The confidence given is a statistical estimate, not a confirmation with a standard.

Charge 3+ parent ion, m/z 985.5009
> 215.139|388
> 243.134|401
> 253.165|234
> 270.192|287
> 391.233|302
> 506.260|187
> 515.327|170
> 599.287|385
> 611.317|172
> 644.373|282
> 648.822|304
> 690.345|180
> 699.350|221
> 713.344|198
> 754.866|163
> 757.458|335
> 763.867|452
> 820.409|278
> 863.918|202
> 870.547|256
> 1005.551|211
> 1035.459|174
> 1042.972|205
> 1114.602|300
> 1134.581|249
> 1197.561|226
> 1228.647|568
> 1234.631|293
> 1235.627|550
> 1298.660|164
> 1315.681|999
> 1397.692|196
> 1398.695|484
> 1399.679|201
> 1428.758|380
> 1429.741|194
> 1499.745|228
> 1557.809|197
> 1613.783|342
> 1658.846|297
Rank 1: LRPEDKDDLDVTELSNEDLLEQLVR [near certain]
Modified residues: none
Formula: C125H208N34O48
Explained intensity: 70%
Cleavages seen: 13 of 24
Precursor neutral mass: 2953.481 Da
Stretches of unproven order: L1-R2, P3-D5, K6-D10, E17-D18, Q22-R25
Peak annotations: 215.139 int(EL-CO), 243.134 int(EL), 253.165 b2-NH3, 270.192 b2, 515.327 y4, 599.287 b10^2, 611.317 b5, 644.373 y5, 648.822 b11^2, 690.345 b12-H2O^2, 699.350 b12^2, 754.866 b13-H2O^2, 757.458 y6, 763.867 b13^2, 820.409 b14^2, 863.918 b15^2, 870.547 y7, 1042.972 b18^2, 1114.602 y9, 1197.561 b10, 1228.647 y10, 1298.660 y11-NH3, 1315.681 y11, 1397.692 b12, 1428.758 y12, 1557.809 y13, 1658.846 y14

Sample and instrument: Material from Cricetulus griseus was analysed. Conditions of this sample: strain: CHO-K1 (monoclonal antibody producing); material: cells; medium: SFM-II; treatment: temperature shift to 31 °C. Proteins were digested with trypsin. Instrument = Orbitrap Eclipse; fragmentation = HCD.